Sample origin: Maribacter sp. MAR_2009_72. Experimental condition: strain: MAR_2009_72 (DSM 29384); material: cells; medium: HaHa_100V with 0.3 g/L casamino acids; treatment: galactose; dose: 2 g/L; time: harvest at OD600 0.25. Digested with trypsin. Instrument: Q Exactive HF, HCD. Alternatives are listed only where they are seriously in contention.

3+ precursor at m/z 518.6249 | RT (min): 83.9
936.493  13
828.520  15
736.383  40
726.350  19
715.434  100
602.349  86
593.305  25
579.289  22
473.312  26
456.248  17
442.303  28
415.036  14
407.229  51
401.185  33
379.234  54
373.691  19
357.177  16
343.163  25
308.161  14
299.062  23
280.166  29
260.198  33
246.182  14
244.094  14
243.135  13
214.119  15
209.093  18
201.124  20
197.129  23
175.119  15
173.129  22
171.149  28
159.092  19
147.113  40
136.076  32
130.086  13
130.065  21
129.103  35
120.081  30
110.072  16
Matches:
* EPVVWDILENVLK (0.99)
Molecular formula: C73H116N16O21; Precursor mass error: +1.8 ppm; Backbone bonds with an ion: 6 of 12; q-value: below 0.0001
Assignments: 715.434 y6, 602.349 y5, 407.229 b4-18, 147.113 y1, 129.103 y1-18, 260.198 y2, 401.185 internal-VWD, 473.312 y4, 593.305 b5-18, 343.163 internal-ENV, 197.129 internal-PV, 726.350 b6, 159.092 W immonium, 209.093 b2-18, 456.248 internal-LENV, 357.177 internal-LEN, 828.520 y7, 214.119 internal-NV, 244.094 internal-EN, 308.161 b3-18, 243.135 internal-LE, 130.086 y1-17